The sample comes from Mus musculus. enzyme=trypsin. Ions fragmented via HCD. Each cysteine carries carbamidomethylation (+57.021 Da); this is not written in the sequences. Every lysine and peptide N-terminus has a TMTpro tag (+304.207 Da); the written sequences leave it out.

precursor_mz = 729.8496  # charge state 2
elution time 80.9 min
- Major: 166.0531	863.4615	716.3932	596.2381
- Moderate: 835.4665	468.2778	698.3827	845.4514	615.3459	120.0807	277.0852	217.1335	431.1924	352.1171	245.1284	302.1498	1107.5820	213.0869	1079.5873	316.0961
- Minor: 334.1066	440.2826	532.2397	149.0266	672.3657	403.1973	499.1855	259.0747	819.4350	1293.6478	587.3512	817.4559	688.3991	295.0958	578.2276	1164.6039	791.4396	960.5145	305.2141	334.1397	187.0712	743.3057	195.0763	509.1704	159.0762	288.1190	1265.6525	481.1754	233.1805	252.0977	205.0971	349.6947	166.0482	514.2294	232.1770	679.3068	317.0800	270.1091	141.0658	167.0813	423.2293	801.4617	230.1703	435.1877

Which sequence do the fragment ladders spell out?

The precursor, m/z 729.8496 with charge state 2+, has neutral mass 1457.685 Da.

Stepping through the y ions from the C-terminus, beginning from water plus a proton (19.018):
y1 166.0531: +147.0353 = M(+15.99)
y2 295.0958: +129.0427 = E
y3 352.1171: +57.0213 = G
y4 499.1855: +147.0684 = F
y5 596.2381: +97.0526 = P
y6 743.3057: +147.0676 = F
Beyond the last y ion, up to the whole peptide (MH+): 715.39 = a gap that this step does not resolve

From the N-terminus, the b series, with one proton (1.007) as its origin:
b1 468.2778: +467.2705 = Y with the terminal +304.21
b2 615.3459: +147.0681 = F
b3 716.3932: +101.0473 = T
b4 863.4615: +147.0683 = F
b5 960.5145: +97.0530 = P
b6 1107.5820: +147.0675 = F
b7 1164.6039: +57.0219 = G
b8 1293.6478: +129.0439 = E
Delta (MH+ - H2O - last b): 147.03 = M(+15.99)

We match the spectrum to YFTFPFGEM[Oxidation], calculated mass 1457.686 Da.

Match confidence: 99%
Fragment ions: imm(F) at 120.0807, int. GE-CO at 159.0762, y1 at 166.0531, int. GE at 187.0712, int. FG at 205.0971, int. FP-CO at 217.1335, int. FP at 245.1284, y2-H2O at 277.0852, y3-CH4SO at 288.1190, y2 at 295.0958, int. PFG at 302.1498, intact tag at 305.2141, y3-H2O at 334.1066, int. FGE at 334.1397, y3 at 352.1171, int. PFGE at 431.1924, y4-CH4SO at 435.1877, a1 at 440.2826, b1 at 468.2778, y4-H2O at 481.1754, y4 at 499.1855, y5-CH4SO at 532.2397, y5-H2O at 578.2276, a2 at 587.3512, y5 at 596.2381, b2 at 615.3459, y6-CH4SO at 679.3068, a3 at 688.3991, b3-H2O at 698.3827, b3 at 716.3932, y6 at 743.3057, a4 at 835.4665, b4-H2O at 845.4514, b4 at 863.4615, b5 at 960.5145, a6 at 1079.5873, b6 at 1107.5820, b7 at 1164.6039, a8 at 1265.6525, b8 at 1293.6478